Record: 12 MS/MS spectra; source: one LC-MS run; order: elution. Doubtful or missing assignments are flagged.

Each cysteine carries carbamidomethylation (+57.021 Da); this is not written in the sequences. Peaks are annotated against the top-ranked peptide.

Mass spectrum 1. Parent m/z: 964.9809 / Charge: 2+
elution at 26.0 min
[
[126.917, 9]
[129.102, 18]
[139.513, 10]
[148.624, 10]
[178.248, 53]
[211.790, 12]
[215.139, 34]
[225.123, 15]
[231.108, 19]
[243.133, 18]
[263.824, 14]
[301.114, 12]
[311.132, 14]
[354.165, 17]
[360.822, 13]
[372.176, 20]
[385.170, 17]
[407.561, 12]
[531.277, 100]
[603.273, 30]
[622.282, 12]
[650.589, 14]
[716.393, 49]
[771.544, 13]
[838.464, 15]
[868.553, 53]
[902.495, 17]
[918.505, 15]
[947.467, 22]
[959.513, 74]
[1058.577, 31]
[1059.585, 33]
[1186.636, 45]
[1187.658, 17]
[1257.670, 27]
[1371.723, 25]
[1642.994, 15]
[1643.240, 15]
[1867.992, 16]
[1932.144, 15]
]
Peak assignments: y5 (531.277), y7 (716.393), y9 (902.495), y10 (959.513), y11 (1058.577), y12 (1186.636), y13 (1257.670), y14 (1371.723), b2 (243.133), b3 (372.176), y1-H2O (129.102), b2-H2O (225.123), b3-H2O (354.165), a2 (215.139), int. ADN (301.114), int. PSAE (385.170), y11 isotope (1059.585)
Candidate: ELEADNAQVGSVGKPSAEK (high)
Elemental formula: C80H133N23O32 | Species: Prevotella intermedia

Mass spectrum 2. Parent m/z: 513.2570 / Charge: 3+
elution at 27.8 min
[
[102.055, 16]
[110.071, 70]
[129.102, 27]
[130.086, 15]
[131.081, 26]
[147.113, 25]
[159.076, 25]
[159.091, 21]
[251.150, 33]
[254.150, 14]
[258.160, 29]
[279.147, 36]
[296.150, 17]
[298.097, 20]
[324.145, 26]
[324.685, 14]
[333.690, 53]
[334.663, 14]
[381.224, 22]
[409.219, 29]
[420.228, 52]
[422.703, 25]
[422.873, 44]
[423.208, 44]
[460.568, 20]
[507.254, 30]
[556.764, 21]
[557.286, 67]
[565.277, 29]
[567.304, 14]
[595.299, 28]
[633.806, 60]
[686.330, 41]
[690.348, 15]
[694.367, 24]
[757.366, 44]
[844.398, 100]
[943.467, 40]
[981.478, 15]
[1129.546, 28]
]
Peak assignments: y1 (147.113), y3 (420.228), y4 (557.286), y4(2+) (279.147), y5 (686.330), y6 (757.366), y7 (844.398), y7(2+) (422.703), y8 (943.467), y9 (1129.546), y9(2+) (565.277), y10(2+) (633.806), y10(3+) (422.873), y11(2+) (690.348), y11(3+) (460.568), b2 (159.076), b4 (409.219), b5 (595.299), b6 (694.367), b9 (981.478), y1-H2O (129.102), y1-NH3 (130.086), y5-H2O(2+) (334.663), y9-NH3(2+) (556.764), b3-H2O (254.150), a2 (131.081), a4 (381.224), a5 (567.304), parent-H2O(3+) (507.254), int. LH (251.150), int. HW-CO (296.150), int. HC (298.097), int. HW (324.145), immonium E (102.055), immonium H (110.071), immonium W (159.091), y10(3+) isotope (423.208)
Candidate: GTLHWVSAEHCLK (high)
Elemental formula: C68H104N20O19S

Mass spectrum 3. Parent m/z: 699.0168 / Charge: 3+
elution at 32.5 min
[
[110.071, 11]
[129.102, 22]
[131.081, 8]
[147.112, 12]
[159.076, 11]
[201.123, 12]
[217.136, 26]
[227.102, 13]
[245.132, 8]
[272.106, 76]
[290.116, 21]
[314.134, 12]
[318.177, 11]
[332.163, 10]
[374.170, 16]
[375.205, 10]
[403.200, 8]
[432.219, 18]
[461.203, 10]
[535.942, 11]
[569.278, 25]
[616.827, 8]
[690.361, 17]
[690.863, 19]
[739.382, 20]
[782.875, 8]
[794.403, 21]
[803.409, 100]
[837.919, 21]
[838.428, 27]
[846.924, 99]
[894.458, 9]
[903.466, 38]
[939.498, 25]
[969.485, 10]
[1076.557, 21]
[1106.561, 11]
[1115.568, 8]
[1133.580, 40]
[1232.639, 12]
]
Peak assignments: y1 (147.112), y2(2+) (131.081), y3 (318.177), y4 (432.219), y5 (569.278), y7 (739.382), y9 (939.498), y10 (1076.557), y11 (1133.580), y12 (1232.639), y12(2+) (616.827), y13(2+) (690.361), y15(2+) (803.409), y16(2+) (846.924), y17(2+) (903.466), b2 (159.076), b3 (290.116), b4 (403.200), y1-H2O (129.102), y11-H2O (1115.568), y15-H2O(2+) (794.403), y16-H2O(2+) (837.919), y17-H2O(2+) (894.458), b3-H2O (272.106), a4 (375.205), int. IS (201.123), int. MI-CO (217.136), int. PE (227.102), int. MI (245.132), int. SPE (314.134), int. SMI (332.163), int. PEF (374.170), int. SPEF (461.203), immonium H (110.071), y13(2+) isotope (690.863)
Candidate: ASMISPEFVGHTVAVHNGNK (high)
Elemental formula: C91H143N27O28S | Species: Prevotella intermedia

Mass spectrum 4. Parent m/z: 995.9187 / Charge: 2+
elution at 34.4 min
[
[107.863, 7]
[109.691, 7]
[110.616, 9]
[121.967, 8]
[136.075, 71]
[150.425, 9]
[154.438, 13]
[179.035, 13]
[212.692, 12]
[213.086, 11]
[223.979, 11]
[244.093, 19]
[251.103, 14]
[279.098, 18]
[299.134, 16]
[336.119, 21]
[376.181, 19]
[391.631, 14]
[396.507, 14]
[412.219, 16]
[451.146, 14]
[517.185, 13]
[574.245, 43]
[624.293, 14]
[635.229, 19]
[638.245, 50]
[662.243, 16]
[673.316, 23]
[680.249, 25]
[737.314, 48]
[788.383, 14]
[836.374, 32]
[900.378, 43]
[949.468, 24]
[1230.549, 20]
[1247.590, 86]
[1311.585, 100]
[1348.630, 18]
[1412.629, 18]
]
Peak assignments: y3 (376.181), y5 (638.245), y6 (737.314), y7 (900.378), y11 (1311.585), y12 (1412.629), b3 (336.119), b4 (451.146), b6 (680.249), y5-CH4SO (574.245), y6-CH4SO (673.316), y7-CH4SO (836.374), y8-CH4SO (949.468), y11-CH4SO (1247.590), y12-CH4SO (1348.630), b6-H2O (662.243), int. DQ (244.093), int. DY-CO (251.103), int. DY (279.098), int. PSN (299.134), int. PSNL (412.219), immonium Y (136.075)
Candidate: GDYDQTPSNLYVM(+15.99)DNDK (high)
Elemental formula: C83H123N21O34S

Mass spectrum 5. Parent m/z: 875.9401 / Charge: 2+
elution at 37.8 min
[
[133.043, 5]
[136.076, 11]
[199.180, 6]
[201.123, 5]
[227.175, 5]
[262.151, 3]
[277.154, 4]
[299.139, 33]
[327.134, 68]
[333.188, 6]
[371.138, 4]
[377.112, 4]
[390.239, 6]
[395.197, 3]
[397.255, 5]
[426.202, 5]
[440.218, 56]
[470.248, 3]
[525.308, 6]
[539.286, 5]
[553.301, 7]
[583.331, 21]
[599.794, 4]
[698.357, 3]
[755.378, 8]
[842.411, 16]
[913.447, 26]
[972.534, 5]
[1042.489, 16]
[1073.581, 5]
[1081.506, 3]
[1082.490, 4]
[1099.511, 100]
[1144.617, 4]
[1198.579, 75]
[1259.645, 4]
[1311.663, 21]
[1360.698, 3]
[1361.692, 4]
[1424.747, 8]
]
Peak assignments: y2 (262.151), y3 (333.188), y4 (470.248), y5 (583.331), y6 (698.357), y7 (755.378), y8 (842.411), y9 (913.447), y10 (1042.489), y11 (1099.511), y12 (1198.579), y12(2+) (599.794), y13 (1311.663), y14 (1424.747), b2 (327.134), b3 (440.218), b4 (553.301), y11-H2O (1081.506), y11-NH3 (1082.490), a2 (299.139), a4 (525.308), int. LI-CO (199.180), int. LI (227.175), int. YL (277.154), int. YLI (390.239), immonium Y (136.076)
Candidate: YYLIVGEASGDLHASR (high)
Elemental formula: C78H119N21O25

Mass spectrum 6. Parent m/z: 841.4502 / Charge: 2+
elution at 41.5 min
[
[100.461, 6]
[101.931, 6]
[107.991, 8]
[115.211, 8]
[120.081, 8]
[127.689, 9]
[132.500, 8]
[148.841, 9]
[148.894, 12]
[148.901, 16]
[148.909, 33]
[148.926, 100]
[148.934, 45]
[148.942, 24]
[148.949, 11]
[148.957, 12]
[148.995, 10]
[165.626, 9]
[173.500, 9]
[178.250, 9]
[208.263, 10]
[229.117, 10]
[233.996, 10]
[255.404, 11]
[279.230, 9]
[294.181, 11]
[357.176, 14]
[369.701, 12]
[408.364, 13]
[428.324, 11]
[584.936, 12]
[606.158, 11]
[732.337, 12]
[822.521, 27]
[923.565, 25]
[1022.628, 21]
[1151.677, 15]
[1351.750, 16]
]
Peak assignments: y7 (822.521), y8 (923.565), y9 (1022.628), y10 (1151.677), y12 (1351.750)
Candidate: AMQEAEVTPLVQPIR (fairly high)
Elemental formula: C73H124N20O23S | Species: Prevotella intermedia

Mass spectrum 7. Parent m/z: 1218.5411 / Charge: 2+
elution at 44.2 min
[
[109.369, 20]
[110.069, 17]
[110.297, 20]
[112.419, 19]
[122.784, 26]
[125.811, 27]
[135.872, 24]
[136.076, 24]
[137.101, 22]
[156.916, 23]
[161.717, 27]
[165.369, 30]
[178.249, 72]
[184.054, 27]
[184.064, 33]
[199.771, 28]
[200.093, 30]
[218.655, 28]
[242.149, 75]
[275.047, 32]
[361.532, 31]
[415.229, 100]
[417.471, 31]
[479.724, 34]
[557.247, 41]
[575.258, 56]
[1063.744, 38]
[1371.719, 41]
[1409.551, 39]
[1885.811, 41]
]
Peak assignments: y4 (415.229), y5 (575.258), b2 (242.149)
Candidate: IQVSILDCVGCGNCADVCPGNK (low)

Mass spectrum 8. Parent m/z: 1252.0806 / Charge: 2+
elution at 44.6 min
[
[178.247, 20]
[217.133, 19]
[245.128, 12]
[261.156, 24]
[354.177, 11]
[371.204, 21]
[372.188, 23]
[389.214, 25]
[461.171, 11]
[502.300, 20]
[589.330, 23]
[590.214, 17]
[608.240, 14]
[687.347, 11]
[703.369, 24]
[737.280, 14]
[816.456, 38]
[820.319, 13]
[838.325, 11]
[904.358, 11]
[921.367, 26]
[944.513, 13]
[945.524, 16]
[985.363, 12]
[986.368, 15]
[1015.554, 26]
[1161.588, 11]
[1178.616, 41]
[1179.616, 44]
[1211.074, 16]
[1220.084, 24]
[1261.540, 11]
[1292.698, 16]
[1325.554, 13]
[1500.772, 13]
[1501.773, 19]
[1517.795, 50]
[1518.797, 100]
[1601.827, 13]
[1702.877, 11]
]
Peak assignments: y10 (1179.616), y11 (1292.698), y13 (1518.797), b2 (245.128), b5 (608.240), b6 (737.280), b7 (838.325), b8 (985.363), y3-H2O (372.188), y10-H2O (1161.588), y13-H2O (1500.772), y13-NH3 (1501.773), y14-CH4SO (1601.827), y15-CH4SO (1702.877), b7-H2O (820.319), b8-CH4SO (921.367), a2 (217.133), int. PSM(+15.99)E (461.171), int. PSM(+15.99)EE (590.214), b8 isotope (986.368)
Candidate: FPSM(+15.99)EETM(+15.99)PEIYAQLNSIQDK (fairly high)
Elemental formula: C108H167N25O39S2

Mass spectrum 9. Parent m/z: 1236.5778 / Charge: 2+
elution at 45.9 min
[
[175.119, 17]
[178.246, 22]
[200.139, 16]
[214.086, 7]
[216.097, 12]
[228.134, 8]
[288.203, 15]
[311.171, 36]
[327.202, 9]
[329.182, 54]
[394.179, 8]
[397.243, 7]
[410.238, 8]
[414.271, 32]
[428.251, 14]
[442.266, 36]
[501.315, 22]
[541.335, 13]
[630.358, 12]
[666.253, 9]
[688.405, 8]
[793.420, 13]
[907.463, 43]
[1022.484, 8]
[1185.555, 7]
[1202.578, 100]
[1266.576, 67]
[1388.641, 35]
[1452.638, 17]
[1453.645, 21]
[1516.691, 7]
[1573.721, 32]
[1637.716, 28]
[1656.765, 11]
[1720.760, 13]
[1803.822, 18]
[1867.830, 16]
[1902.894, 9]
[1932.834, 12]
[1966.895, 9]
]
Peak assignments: y1 (175.119), y2 (288.203), y4 (501.315), y5 (630.358), y6 (793.420), y7 (907.463), y8 (1022.484), y10 (1266.576), y12 (1452.638), y14 (1637.716), b3 (329.182), b4 (442.266), b5 (541.335), b6 (688.405), y10-CH4SO (1202.578), y12-CH4SO (1388.641), y14-CH4SO (1573.721), y15-CH4SO (1720.760), y16-CH4SO (1867.830), y17-CH4SO (1966.895), b3-H2O (311.171), a4 (414.271), int. NI-CO (200.139), int. TN (216.097), int. NI (228.134), int. NIV (327.202), int. VFM(+15.99) (394.179), int. TNIV (428.251), y12 isotope (1453.645)
Candidate: LTNIVFM(+15.99)GQGEPM(+15.99)DNYENVLR (high)
Elemental formula: C106H166N28O36S2 | Species: Prevotella intermedia

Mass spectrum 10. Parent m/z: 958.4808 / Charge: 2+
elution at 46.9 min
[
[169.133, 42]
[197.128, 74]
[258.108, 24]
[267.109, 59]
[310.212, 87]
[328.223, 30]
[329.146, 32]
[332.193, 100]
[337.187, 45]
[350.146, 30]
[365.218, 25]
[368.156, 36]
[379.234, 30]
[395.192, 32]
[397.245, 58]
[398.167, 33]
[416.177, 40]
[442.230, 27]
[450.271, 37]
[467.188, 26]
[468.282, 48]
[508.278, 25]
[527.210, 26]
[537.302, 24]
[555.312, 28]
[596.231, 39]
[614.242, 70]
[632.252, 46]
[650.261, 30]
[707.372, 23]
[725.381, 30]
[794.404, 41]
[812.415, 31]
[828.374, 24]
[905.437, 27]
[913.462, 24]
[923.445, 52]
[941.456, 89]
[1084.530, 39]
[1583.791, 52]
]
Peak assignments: y3 (365.218), y9 (1084.530), b2 (267.109), b3 (368.156), b3-H2O (350.146)
Candidate: EHTLTHLADYLEQFAK (fairly high)
Elemental formula: C87H130N22O27 | Species: Prevotella intermedia

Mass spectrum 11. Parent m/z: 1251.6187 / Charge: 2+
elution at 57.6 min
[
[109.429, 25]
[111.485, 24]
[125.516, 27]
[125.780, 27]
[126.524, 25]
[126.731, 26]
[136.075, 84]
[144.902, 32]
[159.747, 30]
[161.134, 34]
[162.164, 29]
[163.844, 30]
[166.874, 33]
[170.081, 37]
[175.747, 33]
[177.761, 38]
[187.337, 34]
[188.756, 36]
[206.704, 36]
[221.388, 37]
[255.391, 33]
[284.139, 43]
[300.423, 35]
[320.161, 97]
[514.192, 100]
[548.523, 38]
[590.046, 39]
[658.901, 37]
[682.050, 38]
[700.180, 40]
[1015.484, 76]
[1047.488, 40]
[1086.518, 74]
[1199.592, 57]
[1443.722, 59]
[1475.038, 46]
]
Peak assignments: y10 (1015.484), y11 (1086.518), y12 (1199.592), y14 (1443.722), b3 (320.161), int. PWDD (514.192), immonium Y (136.075)
Candidate: VGYLPWDDIMLLASVSAEHNGSK (low)

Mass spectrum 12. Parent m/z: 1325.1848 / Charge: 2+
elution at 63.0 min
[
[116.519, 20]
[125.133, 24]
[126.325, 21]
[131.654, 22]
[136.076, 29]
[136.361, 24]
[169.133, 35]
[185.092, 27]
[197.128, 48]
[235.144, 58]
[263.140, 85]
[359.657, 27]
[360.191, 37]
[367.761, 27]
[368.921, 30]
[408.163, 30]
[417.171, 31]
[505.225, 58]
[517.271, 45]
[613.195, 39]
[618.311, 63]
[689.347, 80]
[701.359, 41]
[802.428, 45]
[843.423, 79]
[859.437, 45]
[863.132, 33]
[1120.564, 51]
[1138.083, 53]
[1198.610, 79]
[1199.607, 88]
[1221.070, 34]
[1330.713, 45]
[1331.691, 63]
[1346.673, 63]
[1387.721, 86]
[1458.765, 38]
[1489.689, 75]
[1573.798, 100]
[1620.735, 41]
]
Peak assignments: y4 (505.225), y5 (618.311), y6 (689.347), y7 (802.428), y10 (1120.564), y12 (1330.713), y13 (1387.721), y14 (1573.798), b2 (263.140), a2 (235.144), int. PVY (360.191), immonium Y (136.076)
Candidate: YVIPVYGNGLWGPINGFIALNEDK (fairly high)
Elemental formula: C126H185N29O34 | Species: Prevotella intermedia

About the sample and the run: The biological material was derived from Prevotella intermedia ATCC 25611 = DSM 20706. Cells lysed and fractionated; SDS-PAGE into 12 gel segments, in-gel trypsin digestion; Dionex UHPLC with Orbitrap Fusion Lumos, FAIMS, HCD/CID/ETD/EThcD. The sample: strain: ATCC 25611. The digesting enzyme was trypsin. The instrument used was Orbitrap Fusion Lumos.